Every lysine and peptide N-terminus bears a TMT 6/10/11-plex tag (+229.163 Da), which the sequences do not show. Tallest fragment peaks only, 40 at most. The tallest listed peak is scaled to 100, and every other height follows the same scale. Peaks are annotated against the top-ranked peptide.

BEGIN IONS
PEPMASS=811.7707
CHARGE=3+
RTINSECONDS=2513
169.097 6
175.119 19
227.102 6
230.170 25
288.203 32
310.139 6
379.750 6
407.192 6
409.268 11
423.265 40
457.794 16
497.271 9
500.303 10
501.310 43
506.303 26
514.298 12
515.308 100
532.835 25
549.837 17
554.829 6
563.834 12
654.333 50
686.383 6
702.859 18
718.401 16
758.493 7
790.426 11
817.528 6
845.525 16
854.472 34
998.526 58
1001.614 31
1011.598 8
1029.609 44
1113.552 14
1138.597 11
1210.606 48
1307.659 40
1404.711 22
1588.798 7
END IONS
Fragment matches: 175.119 [y1], 288.203 [y2], 514.298 [y4], 686.383 [y6], 854.472 [y8], 998.526 [y10], 1113.552 [y11], 1210.606 [y12], 1307.659 [y13], 654.333 [y13²⁺], 1404.711 [y14], 702.859 [y14²⁺], 1588.798 [y16], 758.493 [b3], 379.750 [b3²⁺], 845.525 [b4], 423.265 [b4²⁺], 1029.609 [b6], 515.308 [b6²⁺], 563.834 [b7²⁺], 718.401 [b10²⁺], 790.426 [b12²⁺], 497.271 [y4-NH3], 1011.598 [b6-H2O], 506.303 [b6-H2O²⁺], 554.829 [b7-H2O²⁺], 817.528 [a4], 1001.614 [a6], 169.097 [int(PA)], 227.102 [int(PE)], 310.139 [int(PPD)], 407.192 [int(PPPD)], 230.170 [whole tag]
Ranking:
* GNKSPSPPPDGSPAATPEIR (99%)
Molecular formula: C100[13C]8H175N27[15N]2O34
Precursor mass error: -6.7 ppm
Source protein: Myc box-dependent-interacting protein 1 (BIN1, A0A3Q2KPL5)
Species: Equus caballus
Measured neutral mass: 2432.290 Da

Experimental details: Origin (species): Equus caballus. Sample conditions: strain: Warmblood; material: gluteus medius muscle; mixed groups: myofibrillar myopathy and control horses in one TMT10 set; extract: RIPA buffer protein extract, tryptic peptides. The sample was digested using trypsin. The instrument used was Q Exactive HF.